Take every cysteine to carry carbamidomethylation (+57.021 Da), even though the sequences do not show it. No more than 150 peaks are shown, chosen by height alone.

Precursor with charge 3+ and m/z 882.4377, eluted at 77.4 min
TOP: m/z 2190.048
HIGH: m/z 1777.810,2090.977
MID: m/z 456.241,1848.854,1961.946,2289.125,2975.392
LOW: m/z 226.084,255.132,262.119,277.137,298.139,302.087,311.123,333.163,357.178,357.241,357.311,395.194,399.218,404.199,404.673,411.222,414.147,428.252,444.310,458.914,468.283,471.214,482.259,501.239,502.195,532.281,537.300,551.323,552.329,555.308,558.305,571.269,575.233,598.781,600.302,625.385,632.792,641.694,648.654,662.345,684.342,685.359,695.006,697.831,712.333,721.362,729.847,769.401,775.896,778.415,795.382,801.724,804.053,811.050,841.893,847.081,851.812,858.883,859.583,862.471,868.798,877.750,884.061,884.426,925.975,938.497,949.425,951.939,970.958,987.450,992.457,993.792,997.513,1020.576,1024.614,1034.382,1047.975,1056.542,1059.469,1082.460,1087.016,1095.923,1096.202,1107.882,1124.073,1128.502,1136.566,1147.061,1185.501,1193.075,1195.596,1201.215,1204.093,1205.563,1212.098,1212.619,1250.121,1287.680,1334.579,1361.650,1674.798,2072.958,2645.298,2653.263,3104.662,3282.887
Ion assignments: 226.084: b3-H2O, 262.119: internal FGG, 357.178: b4, 411.222: internal EIAP, 444.310: y3, 456.241: b5, 537.300: b6-H2O, 555.308: b6, 684.342: b7, 729.847: y12-H2O²⁺, 1087.016: y19-NH3²⁺, 1136.566: y20-NH3²⁺, 1193.075: y21-NH3²⁺, 1777.810: y15, 1848.854: y16, 1961.946: y17, 2072.958: y18-H2O, 2090.977: y18, 2190.048: y19, 2289.125: y20, 2645.298: prec
Rank 1: DAGLVVEIAPFGGECSQNEIDRLR, probability 0.90
PTMs: only the fixed ones
Molecular formula: C112H181N33O39S
Cleavages seen: 7 of 23
Taxon: Escherichia coli
Stretches of unproven order: D1-L4, P10-D21, R22-R24

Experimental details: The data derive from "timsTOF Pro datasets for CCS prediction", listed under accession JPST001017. The sample was sourced from Escherichia coli. The sample: run type: fraction series; extract: tryptic digest, SCX StageTip fractionation; fraction: SCX fraction 1. Protease: trypsin. Instrument of acquisition: timsTOF Pro.